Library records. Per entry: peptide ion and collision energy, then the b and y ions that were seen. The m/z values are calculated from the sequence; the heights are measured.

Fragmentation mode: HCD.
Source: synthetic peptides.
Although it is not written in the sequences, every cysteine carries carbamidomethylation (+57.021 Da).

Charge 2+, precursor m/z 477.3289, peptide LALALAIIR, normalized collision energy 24
175.119=6 y1
185.128=100 b2
288.203=7 y2
298.213=42 b3
369.250=37 b4
385.268=21 y7++
401.287=18 y3
420.787=4 y8++
472.324=62 y4
482.334=9 b5
553.371=7 b6
585.408=78 y5
656.445=94 y6
769.529=86 y7
840.567=23 y8

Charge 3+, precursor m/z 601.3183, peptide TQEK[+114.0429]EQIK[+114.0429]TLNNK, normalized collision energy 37
147.113=19 y1
230.114=67 b2
261.156=43 y2
359.156=10 b3
365.672=6 b5++
375.199=58 y3
416.238=8 y6++
488.283=36 y4
589.330=100 y5
730.337=10 b5
831.468=65 y6
858.395=6 b6
944.552=21 y7
1072.611=10 y8
1201.654=12 y9

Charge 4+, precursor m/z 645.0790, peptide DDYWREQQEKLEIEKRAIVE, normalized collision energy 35
148.060=100 y1
231.061=39 b2
247.129=23 y2
358.227=6 y6++
394.124=8 b3
422.748=1 y7++
479.290=6 y8++
497.207=2 b7++
543.811=11 y9++
561.236=2 b8++
580.204=1 b4
587.351=7 y5
600.353=6 y10++
664.401=8 y11++
666.704=11 y16+++
715.446=10 y6
716.355=3 b16+++
728.731=30 y17+++
728.922=4 y12++
736.305=3 b5
740.034=11 b17+++
746.347=7 b11++
777.729=22 b18+++
783.085=23 y18+++
792.951=2 y13++
810.752=10 b19+++
810.868=4 b12++
821.427=4 y19+++
844.489=9 y7
865.348=4 b6
957.573=6 y8
993.406=4 b7
1086.615=5 y9
1121.465=2 b8
1199.699=2 y10

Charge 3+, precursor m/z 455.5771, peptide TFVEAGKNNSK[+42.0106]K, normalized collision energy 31
147.113=30 y1
249.123=74 b2
317.218=19 y2
348.192=6 b3
380.719=8 y6++
404.250=17 y3
409.230=35 y7++
444.749=89 y8++
509.270=72 y9++
518.293=19 y4
558.804=100 y10++
632.336=64 y5
760.431=10 y6
817.453=49 y7
888.490=73 y8
1017.532=24 y9